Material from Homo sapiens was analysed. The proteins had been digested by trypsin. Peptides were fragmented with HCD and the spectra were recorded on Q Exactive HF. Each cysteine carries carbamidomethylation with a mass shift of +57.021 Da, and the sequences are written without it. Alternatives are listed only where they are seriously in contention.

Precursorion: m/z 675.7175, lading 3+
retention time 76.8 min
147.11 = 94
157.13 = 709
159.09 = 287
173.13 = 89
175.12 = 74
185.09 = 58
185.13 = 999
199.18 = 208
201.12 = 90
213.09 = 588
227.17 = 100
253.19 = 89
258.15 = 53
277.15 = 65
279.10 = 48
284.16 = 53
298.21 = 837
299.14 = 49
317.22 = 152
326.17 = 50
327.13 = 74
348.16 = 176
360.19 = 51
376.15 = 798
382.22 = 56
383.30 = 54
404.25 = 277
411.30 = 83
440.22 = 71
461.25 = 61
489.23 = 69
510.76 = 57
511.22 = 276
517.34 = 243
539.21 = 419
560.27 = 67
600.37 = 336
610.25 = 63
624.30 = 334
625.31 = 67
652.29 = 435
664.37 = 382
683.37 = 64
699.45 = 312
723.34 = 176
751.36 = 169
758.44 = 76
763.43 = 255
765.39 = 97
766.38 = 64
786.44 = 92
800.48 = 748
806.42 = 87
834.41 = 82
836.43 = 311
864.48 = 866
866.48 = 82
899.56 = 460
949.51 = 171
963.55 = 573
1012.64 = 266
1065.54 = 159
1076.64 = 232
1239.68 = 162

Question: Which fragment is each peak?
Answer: 147.11 -> y1; 317.22 -> y3; 404.25 -> y4; 517.34 -> y5; 664.37 -> y6; 763.43 -> y7; 382.22 -> y7^2; 864.48 -> y8; 963.55 -> y9; 1076.64 -> y10; 1239.68 -> y11; 185.13 -> b2; 298.21 -> b3; 411.30 -> b4; 786.44 -> b7; 949.51 -> b8; 600.37 -> y6-CH4SO; 800.48 -> y8-CH4SO; 899.56 -> y9-CH4SO; 1012.64 -> y10-CH4SO; 157.13 -> a2; 383.30 -> a4; 758.44 -> a7; 173.13 -> VT-CO internal; 185.09 -> PD-CO internal; 199.18 -> LL-CO internal; 201.12 -> VT internal; 213.09 -> PD internal; 227.17 -> LL internal; 258.15 -> LSG internal; 277.15 -> YL internal; 279.10 -> DY internal; 299.14 -> YY-CO internal; 326.17 -> LPD internal; 327.13 -> YY internal; 348.16 -> TVM[Oxidation] internal; 360.19 -> VM[Oxidation]L internal; 376.15 -> PDY internal; 440.22 -> YYL internal; 489.23 -> LPDY internal; 539.21 -> PDYY internal; 652.29 -> PDYYL internal; 751.36 -> PDYYLV internal

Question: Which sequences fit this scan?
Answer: ALLLPDYYLVTVM[Oxidation]LSGIK - 0.99

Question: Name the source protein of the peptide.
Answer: Staphylococcal nuclease domain-containing protein 1 (SND1, Q7KZF4), residues 210 to 227.

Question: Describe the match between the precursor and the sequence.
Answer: Referenced to the computed m/z of 675.7162, the error is +1.9 ppm.

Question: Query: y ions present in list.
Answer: y1, y3, y4, y5, y6, y7, y8, y9, y10 and y11.